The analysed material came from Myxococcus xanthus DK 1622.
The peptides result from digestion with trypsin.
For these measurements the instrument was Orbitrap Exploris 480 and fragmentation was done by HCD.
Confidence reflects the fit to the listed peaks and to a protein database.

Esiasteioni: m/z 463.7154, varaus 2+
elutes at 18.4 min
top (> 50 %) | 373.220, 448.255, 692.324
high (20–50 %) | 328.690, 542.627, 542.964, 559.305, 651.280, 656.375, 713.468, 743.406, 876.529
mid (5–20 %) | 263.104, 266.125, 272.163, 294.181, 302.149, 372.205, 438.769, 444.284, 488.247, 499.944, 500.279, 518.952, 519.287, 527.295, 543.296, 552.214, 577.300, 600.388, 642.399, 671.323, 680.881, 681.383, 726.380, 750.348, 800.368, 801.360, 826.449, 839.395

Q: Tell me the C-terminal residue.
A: Lysine (K).

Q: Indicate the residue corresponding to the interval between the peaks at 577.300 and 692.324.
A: The residue mass of aspartate (D) is 115.027, which matches the gap of 115.024.

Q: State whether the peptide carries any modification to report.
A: Nope.

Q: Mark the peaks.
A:
294.181,y(2)+
448.255,y(4)+
577.300,y(5)+
692.324,y(6)+
839.395,y(7)+
302.149,internal PGF

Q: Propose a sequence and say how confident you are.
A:
* SFDEPGFK [99%]

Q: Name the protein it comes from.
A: Aminopeptidase (MXAN_7158, Q1CWF2), residues 181 to 188.

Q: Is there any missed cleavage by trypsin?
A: Missed cleavages: none.

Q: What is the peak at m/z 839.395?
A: The ion observed at m/z 839.395 is y(7)+. It represents the last 7 residues (FDEPGFK), charge 1+.

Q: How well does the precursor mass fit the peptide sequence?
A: Error -2.0 ppm vs. calculated m/z 463.7164.